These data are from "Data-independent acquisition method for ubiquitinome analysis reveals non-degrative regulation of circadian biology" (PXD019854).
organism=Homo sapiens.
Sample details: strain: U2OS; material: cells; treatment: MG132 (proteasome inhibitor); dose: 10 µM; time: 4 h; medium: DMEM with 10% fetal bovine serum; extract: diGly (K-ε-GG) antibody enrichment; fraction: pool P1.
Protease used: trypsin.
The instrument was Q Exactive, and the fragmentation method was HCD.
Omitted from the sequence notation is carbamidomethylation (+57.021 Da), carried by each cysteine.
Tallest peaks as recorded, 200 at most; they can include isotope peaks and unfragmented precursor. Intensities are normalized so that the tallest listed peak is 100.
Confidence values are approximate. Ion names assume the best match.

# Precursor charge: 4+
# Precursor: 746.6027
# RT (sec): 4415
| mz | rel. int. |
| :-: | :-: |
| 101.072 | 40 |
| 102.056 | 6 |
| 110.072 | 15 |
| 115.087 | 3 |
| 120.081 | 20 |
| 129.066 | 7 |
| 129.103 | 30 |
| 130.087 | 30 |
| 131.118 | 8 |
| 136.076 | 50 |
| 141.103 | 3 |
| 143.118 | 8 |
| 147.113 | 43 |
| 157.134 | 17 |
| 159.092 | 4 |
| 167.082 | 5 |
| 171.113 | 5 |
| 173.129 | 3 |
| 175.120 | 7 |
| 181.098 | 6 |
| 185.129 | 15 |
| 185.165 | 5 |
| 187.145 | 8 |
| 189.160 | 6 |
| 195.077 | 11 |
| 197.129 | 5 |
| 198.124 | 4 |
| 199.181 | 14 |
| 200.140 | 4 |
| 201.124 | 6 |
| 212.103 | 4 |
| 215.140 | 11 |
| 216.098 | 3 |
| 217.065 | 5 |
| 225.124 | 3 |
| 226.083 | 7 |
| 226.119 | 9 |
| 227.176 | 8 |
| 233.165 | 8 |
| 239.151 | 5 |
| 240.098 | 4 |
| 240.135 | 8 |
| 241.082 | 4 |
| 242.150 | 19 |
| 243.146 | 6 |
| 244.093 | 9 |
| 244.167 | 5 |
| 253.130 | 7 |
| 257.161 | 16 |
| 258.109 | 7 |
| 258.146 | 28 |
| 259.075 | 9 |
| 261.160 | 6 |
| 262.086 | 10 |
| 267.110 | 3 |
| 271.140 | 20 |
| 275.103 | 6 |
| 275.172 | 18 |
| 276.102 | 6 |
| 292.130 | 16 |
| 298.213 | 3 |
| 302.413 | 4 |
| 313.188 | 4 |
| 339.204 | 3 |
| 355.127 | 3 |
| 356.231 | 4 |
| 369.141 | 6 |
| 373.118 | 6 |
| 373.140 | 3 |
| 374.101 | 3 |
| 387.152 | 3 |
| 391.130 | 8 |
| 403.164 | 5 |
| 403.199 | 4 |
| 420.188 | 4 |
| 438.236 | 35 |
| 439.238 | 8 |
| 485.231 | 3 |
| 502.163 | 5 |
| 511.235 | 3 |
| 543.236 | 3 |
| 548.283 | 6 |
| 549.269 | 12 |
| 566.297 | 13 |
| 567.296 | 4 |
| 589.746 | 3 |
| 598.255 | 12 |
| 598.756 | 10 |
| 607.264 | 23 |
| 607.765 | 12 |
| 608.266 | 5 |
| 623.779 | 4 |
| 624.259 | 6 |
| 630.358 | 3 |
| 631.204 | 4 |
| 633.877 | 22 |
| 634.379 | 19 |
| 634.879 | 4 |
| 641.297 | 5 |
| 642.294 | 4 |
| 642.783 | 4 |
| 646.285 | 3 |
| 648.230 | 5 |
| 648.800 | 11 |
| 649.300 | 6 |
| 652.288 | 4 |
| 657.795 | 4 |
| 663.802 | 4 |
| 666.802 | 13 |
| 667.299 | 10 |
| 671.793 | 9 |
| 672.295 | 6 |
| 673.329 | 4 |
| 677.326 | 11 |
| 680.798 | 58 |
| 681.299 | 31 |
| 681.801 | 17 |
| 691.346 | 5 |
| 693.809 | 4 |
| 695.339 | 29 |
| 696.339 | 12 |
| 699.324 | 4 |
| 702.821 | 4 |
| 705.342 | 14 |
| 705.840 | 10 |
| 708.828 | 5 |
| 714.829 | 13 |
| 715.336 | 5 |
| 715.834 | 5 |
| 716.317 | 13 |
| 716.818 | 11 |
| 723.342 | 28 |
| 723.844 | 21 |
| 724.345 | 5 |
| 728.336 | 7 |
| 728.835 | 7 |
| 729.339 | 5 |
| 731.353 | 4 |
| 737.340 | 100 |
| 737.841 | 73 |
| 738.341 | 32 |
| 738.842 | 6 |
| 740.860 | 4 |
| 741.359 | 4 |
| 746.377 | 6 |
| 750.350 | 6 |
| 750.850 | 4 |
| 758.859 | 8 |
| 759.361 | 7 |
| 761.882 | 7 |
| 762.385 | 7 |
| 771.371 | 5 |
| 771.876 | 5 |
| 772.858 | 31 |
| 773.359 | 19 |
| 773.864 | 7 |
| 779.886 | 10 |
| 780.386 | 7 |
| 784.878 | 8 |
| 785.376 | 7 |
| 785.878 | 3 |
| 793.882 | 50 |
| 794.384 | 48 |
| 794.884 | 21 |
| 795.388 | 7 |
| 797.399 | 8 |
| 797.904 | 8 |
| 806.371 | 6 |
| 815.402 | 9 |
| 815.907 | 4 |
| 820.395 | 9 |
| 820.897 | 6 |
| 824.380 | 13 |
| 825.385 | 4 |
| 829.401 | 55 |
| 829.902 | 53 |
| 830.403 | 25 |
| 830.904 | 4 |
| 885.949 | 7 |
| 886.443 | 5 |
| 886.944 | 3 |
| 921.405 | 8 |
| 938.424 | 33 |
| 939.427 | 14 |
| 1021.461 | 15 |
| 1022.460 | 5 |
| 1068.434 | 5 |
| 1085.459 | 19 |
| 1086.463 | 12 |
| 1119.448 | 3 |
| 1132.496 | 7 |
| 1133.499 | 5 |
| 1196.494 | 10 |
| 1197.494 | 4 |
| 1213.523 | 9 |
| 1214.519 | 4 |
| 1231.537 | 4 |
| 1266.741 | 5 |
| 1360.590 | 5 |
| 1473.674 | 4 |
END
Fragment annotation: y1 +K = 147.113 | y2 +Q = 275.172 | y3 +Y = 438.236 | y4 +Q = 566.297 | y5 +E = 695.339 | y6 +E = 824.380 | y7 +N = 938.424 | y8 +M[+15.9949] = 1085.459 | y8^2+ = 543.236 | y10^2+ +LQ = 663.802 | y11^2+ +A = 699.324 | y21^4+ = 657.795 | b2 +IK[+114.0429] = 356.231 | b7^2+ = 485.231 | b9 +ED = 1213.523 | b9^2+ = 607.264 | b10 +F = 1360.590 | b10^2+ = 680.798 | b11 +L = 1473.674 | b11^2+ = 737.340 | b12^2+ +L = 793.882 | b13^2+ +A = 829.401 | b14^2+ +L = 885.949 | y1-H2O = 129.103 | y1-NH3 = 130.087 | y2-H2O = 257.161 | y2-NH3 = 258.146 | y4-H2O = 548.283 | y4-NH3 = 549.269 | y5-H2O = 677.326 | y6-H2O = 806.371 | y7-NH3 = 921.405 | y8-CH4SO = 1021.461 | y8-NH3 = 1068.434 | y8-CH4SO^2+ = 511.235 | b2-NH3 = 339.204 | b9-NH3 = 1196.494 | b9-H2O^2+ = 598.255 | b10-H2O^2+ = 671.793 | b11-H2O^2+ = 728.336 | b12-H2O^2+ = 784.878 | b13-H2O^2+ = 820.395 | internal-LA-CO = 157.134 | internal-LA = 185.129 | internal-LL-CO = 199.181 | internal-NE-CO = 216.098 | internal-NE-H2O = 226.083 | internal-LL = 227.176 | internal-FL-CO = 233.165 | internal-EQ-H2O = 240.098 | internal-LQ = 242.150 | internal-NE = 244.093 | internal-EQ = 258.109 | internal-FL = 261.160 | internal-M[+15.9949]N = 262.086 | internal-EH = 267.110 | internal-QM[+15.9949] = 276.102 | internal-QY = 292.130 | internal-LLA = 298.213 | internal-ALQ = 313.188 | internal-NEE-H2O = 355.127 | internal-EEQ-H2O = 369.141 | internal-M[+15.9949]NE-H2O = 373.118 | internal-NEE = 373.140 | internal-EEQ = 387.152 | internal-M[+15.9949]NE = 391.130 | internal-QYQ = 420.188 | imm Q = 101.072 | imm E = 102.056 | imm H = 110.072 | imm F = 120.081 | imm Y = 136.076 | y3 M+1 = 439.238 | y4 M+1 = 567.296 | b9-H2O^2+ M+1 = 598.756 | b9^2+ M+1 = 607.765 | b9^2+ M+2 = 608.266 | b10-H2O^2+ M+1 = 672.295 | b10^2+ M+1 = 681.299 | b10^2+ M+2 = 681.801 | y5 M+1 = 696.339 | b11-H2O^2+ M+1 = 728.835 | b11-H2O^2+ M+2 = 729.339 | b11^2+ M+1 = 737.841 | b11^2+ M+2 = 738.341 | b11^2+ M+3 = 738.842 | b12-H2O^2+ M+1 = 785.376 | b12-H2O^2+ M+2 = 785.878 | b12^2+ M+1 = 794.384 | b12^2+ M+2 = 794.884 | b12^2+ M+3 = 795.388 | b13-H2O^2+ M+1 = 820.897 | y6 M+1 = 825.385 | b13^2+ M+1 = 829.902 | b13^2+ M+2 = 830.403 | b13^2+ M+3 = 830.904 | y7 M+1 = 939.427 | y8-CH4SO M+1 = 1022.460 | y8 M+1 = 1086.463 | b9-NH3 M+1 = 1197.494 | b9 M+1 = 1214.519
Top hit: IK[+114.0429]EM[+15.9949]AEHEDFLLALQM[+15.9949]NEEQYQK (prob. 0.99)
Monoisotopic mass: 2982.3739 Da
Precursor error: +2.6 ppm
Matched intensity: 69%
Cleavages seen: 16 of 22
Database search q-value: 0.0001
From protein: E3 ubiquitin-protein ligase RNF216 (RNF216, Q9NWF9)
Protein's organism: Homo sapiens
Observed mass: 2982.382 Da